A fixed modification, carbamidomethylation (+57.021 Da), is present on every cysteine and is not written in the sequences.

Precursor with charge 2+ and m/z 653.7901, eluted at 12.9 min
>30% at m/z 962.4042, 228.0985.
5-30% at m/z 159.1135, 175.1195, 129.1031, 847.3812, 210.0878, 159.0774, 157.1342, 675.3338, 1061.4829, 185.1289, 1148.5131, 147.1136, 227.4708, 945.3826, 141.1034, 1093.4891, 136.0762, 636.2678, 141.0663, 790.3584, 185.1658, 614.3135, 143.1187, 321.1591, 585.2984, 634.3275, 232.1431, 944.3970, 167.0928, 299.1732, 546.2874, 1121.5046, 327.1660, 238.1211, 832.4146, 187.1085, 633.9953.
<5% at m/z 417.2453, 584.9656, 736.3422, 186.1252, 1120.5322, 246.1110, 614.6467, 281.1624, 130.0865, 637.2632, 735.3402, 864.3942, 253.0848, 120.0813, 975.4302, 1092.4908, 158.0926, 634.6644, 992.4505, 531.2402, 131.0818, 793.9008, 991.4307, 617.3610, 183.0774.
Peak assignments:
y1 +R: 175.1195
y3 +LE: 417.2453
y4 +E: 546.2874
y5 +E: 675.3338
y6 +D: 790.3584
y7 +G: 847.3812
y8 +D: 962.4042
y9 +V: 1061.4829
y9++: 531.2402
y10 +S: 1148.5131
b2 +GT: 159.0774
b3 +S: 246.1110
y1-NH3: 158.0926
y8-H2O: 944.3970
y8-NH3: 945.3826
b2-H2O: 141.0663
b3-H2O: 228.0985
b4-H2O: 327.1660
a2: 131.0818
int SV-CO: 159.1135
int SV: 187.1085
Potential peptides: {"GTSVDGDEELER": 0.99}
Monoisotopic mass: 1305.5685 Da
Mass error: -2.1 ppm
Explained intensity: 53%
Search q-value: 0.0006
Order taken from the database: G1-T2, L10-E11

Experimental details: The protease used was trypsin. Acquired on Q Exactive HF with HCD.